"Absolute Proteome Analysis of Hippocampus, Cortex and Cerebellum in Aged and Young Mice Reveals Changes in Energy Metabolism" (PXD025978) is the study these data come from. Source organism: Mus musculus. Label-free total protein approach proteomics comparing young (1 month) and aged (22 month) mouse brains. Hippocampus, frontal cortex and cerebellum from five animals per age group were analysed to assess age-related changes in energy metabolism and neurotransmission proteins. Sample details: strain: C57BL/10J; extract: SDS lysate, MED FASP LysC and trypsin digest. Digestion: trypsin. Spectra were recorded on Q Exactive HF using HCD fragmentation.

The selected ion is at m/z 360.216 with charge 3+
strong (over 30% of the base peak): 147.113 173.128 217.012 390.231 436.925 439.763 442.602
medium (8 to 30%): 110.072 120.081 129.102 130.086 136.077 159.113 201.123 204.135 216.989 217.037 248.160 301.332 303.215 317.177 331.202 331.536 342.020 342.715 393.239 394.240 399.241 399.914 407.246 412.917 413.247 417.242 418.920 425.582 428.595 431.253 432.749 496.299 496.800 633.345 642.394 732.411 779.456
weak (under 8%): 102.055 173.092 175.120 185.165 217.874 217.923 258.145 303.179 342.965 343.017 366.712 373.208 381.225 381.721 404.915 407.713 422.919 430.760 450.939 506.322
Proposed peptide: SLVHRLPEK (prob. 0.99)
PTMs: none
Molecular formula: C48H83N15O13
Monoisotopic mass: 1077.6295 Da
Matched intensity: 42%
Source protein: Rho GTPase-activating protein 26 (Arhgap26, Q6ZQ82)
Location: 491-499
Taxon: Mus musculus
Measured neutral mass: 1077.626 Da
Termini: one end was not made by the enzyme
What each peak is: 102.06 = immonium E | 110.07 = immonium H | 129.10 = y1-H2O | 130.09 = y1-NH3 | 147.11 = y1 | 173.13 = a2 | 201.12 = b2 | 258.15 = y2-H2O | 373.21 = y3 | 381.23 = y6-H2O^2+ | 381.72 = y6-NH3^2+ | 390.23 = y6^2+ | 393.24 = b7-H2O^2+ | 430.76 = y7-H2O^2+ | 431.25 = y7-NH3^2+ | 439.76 = y7^2+ | 506.32 = internal LVHR | 642.39 = y5 | 779.46 = y6